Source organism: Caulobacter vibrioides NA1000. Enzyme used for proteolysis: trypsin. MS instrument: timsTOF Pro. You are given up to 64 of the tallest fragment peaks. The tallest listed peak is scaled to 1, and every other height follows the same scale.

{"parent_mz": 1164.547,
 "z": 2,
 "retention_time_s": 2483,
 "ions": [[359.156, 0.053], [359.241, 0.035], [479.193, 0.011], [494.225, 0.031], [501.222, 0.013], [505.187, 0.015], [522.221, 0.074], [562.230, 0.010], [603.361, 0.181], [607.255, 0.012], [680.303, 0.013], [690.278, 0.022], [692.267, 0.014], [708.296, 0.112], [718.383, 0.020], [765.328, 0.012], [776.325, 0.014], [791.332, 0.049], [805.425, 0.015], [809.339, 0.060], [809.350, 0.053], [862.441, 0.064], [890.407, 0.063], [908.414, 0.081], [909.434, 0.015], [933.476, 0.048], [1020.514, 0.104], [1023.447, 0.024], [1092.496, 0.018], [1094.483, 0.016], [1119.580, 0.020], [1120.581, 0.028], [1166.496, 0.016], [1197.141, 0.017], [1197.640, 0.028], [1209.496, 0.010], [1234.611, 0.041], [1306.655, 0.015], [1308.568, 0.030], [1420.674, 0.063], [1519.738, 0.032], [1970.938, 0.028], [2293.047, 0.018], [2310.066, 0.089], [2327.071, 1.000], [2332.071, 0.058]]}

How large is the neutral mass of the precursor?
2327.079 Da = 2 × (m/z − 1.00728).

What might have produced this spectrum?
TQEYWTVDADVSAGSDPFLAR
Conf.: 99%
Alternatives: none

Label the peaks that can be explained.
b3 359.156, y3 359.241, EYW internal 479.193, a4 494.225, b4-NH3 505.187, b4 522.221, y5 603.361, QEYW internal 607.255, a5 680.303, b5-H2O 690.278, b5 708.296, y6 718.383, b6-H2O 791.332, y7 805.425, b6 809.350, y8 862.441, b7-H2O 890.407, b7 908.414, y9 933.476, y10 1020.514, b8 1023.447, b9 1094.483, y11 1119.580, y11 iso1 1120.581, b10 1209.496, y12 1234.611, b11 1308.568, y14 1420.674, y15 1519.738

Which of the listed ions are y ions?
y3, y5, y6, y7, y8, y9, y10, y11, y12, y14 and y15.

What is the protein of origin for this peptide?
DNA topoisomerase 1 (topA, A0A0H3CA12), residues 189 to 209.